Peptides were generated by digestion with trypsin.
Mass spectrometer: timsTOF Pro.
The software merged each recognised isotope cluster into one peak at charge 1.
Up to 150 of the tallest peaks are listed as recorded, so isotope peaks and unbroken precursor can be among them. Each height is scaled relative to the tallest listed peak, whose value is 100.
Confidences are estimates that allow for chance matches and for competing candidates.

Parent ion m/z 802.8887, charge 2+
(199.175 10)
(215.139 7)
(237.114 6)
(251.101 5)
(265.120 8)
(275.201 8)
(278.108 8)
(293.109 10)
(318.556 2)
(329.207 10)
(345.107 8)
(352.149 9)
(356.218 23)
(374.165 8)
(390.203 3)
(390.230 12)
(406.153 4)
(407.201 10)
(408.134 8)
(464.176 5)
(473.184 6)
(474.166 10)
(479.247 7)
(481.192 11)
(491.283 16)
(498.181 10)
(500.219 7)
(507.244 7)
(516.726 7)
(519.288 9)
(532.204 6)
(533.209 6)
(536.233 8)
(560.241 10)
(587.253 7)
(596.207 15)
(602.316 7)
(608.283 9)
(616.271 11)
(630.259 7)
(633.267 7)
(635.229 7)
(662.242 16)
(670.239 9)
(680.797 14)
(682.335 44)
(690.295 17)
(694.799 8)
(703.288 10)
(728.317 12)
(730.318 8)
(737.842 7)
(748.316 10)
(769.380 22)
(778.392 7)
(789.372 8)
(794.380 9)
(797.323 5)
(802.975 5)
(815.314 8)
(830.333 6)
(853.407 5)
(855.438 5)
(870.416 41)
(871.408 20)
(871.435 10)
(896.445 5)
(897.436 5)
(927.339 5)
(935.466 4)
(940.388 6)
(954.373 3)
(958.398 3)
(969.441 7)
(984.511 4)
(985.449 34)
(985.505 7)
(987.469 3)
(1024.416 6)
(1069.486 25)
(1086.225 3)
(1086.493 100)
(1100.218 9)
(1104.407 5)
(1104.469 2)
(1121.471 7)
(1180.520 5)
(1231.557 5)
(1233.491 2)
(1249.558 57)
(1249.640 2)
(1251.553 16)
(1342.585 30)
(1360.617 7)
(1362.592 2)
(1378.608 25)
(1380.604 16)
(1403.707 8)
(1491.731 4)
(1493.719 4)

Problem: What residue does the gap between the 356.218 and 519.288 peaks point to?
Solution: The distance between the peaks is 163.070, which fits the residue mass of tyrosine (Y), 163.063.

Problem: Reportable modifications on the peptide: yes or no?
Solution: None to report.

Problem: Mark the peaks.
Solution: [(390.230, "y(3)"), (682.335, "y(5)"), (769.380, "y(6)"), (870.416, "y(7)"), (985.449, "y(8)"), (1249.558, "y(10)"), (1378.608, "y(11)"), (356.218, "b(3)"), (519.288, "b(4)"), (1086.493, "b(9)"), (853.407, "y(7)-NH3"), (1069.486, "y(9)-NH3"), (1231.557, "y(10)-H2O"), (616.271, "y(10)-H2O^2"), (1360.617, "y(11)-H2O"), (680.797, "y(11)-H2O^2"), (737.842, "y(12)-NH3^2"), (602.316, "b(5)-H2O"), (491.283, "a(4)"), (794.380, "precursor-NH3^2"), (251.101, "int. SY"), (265.120, "int. YT"), (352.149, "int. TSY"), (481.192, "int. YTDT"), (507.244, "int. LEYT"), (536.233, "int. YEDK")]

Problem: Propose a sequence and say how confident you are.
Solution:
1) LLEYTDTSYEDKK (confidence 99%)

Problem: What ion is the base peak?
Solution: The m/z 1086.493 peak is b(9), meaning the first 9 residues (LLEYTDTSY), charge 1+.

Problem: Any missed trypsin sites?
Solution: Total missed: 1 (after K12).

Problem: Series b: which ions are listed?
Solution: b3, b4 and b9.